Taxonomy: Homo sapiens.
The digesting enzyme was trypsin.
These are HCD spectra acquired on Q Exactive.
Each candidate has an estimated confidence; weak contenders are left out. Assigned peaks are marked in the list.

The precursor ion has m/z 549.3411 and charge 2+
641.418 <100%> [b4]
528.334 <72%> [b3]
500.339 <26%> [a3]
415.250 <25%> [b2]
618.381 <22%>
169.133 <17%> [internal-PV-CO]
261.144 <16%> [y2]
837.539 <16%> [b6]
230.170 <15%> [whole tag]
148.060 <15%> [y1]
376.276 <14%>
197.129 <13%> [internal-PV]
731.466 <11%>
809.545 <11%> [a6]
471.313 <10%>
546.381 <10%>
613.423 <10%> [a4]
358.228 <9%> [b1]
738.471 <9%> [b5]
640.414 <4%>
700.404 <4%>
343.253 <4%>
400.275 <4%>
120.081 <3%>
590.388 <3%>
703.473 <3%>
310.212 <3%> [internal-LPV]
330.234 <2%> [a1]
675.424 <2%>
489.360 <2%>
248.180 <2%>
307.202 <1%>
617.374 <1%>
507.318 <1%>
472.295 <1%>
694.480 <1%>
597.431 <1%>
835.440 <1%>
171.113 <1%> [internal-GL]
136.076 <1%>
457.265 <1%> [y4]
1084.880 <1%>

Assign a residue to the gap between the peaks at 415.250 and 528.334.
The residue mass of leucine or isoleucine (L/I) is 113.084, which matches the gap of 113.084.

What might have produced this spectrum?
[TMT6plex]-QGLLPVLE (almost certain)

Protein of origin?
Apolipoprotein A-I (APOA1, P02647), residues 240 to 247; number of other genes with the same peptide: 1.